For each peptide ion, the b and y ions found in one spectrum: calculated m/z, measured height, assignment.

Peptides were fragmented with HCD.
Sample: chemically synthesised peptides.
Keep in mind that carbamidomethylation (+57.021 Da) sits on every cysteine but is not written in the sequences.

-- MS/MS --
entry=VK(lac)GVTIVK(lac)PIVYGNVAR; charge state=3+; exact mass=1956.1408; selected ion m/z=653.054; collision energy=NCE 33
988.56 100 y9
778.42 41 y7
679.35 33 y6
175.12 22 y1
670.41 16 b6
516.29 15 y5
769.48 12 b7
357.21 10 b3
891.50 10 y8
456.28 9 b4
459.27 8 y4
300.19 8 b2
494.78 6 y9^2
557.33 6 b5

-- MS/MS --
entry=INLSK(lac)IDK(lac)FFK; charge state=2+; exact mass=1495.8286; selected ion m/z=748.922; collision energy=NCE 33
228.13 100 b2
1156.62 62 y8
869.48 45 y6
756.39 38 y5
1069.59 28 y7
641.37 25 y4
1269.71 24 y9
441.25 21 y3
294.18 17 y2
147.11 16 y1
341.22 13 b3
1383.75 7 y10
428.25 4 b4
578.82 3 y8^2

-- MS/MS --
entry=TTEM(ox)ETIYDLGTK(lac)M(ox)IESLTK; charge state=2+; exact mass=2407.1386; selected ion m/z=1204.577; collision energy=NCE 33
1586.80 100 y13
1195.62 95 y10
448.28 75 y4
479.18 60 b4
1423.73 60 y12
577.32 58 y5
248.16 54 y2
1308.71 52 y11
690.40 51 y6
837.44 44 y7
147.11 37 y1
608.22 37 b5
332.15 32 b3
1037.55 30 y8
822.35 27 b7
1138.60 25 y9
709.27 24 b6
203.10 22 b2

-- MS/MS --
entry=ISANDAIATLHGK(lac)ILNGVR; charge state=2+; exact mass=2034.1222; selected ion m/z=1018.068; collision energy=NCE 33
1350.79 100 y12
1065.62 90 y9
928.56 71 y8
1279.75 60 y11
1463.87 31 y13
1178.70 29 y10
675.90 20 y12^2
175.12 20 y1
558.34 17 y5
767.96 16 y14^2
671.42 15 y6
1534.91 15 y14
732.44 13 y13^2
533.31 12 y9^2
871.54 12 y7
572.27 11 b6
331.21 10 y3
445.25 10 y4
1649.93 10 y15
501.23 9 b5
961.53 9 y18^2

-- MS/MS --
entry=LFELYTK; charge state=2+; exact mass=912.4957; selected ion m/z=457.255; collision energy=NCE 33
248.16 100 y2
653.35 97 y5
800.42 95 y6
411.22 86 y3
147.11 62 y1
524.31 57 y4
390.20 53 b3
261.16 31 b2

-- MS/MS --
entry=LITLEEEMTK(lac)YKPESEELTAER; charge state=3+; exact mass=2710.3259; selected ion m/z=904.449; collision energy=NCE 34
1160.54 100 y10
227.18 30 b2
175.12 29 y1
1288.64 24 y11
1451.70 24 y12
1136.02 18 y18^2
1243.09 18 y20^2
934.45 16 y8
328.22 14 b3
826.41 10 y13^2
644.82 9 y11^2
1192.56 9 y19^2
942.46 9 y15^2
876.94 8 y14^2
1071.50 7 y17^2
1063.49 7 y9
1651.82 6 y13
1006.98 5 y16^2
1752.86 5 y14
476.25 4 y4
718.37 4 y6
847.42 4 y7
580.78 4 y10^2
304.16 3 y2
589.33 3 y5
1299.63 3 y21^2
375.20 3 y3

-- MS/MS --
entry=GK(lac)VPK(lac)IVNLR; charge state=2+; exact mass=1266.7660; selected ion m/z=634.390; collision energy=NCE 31
911.57 100 y7
258.14 90 b2
456.29 54 y7^2
357.21 20 b3
1010.64 15 y8
175.12 11 y1
614.40 10 y5
501.31 7 y4
505.82 6 y8^2
814.51 5 y6
288.20 3 y2
402.25 2 y3
407.76 2 y6^2
654.38 1 b5
767.47 1 b6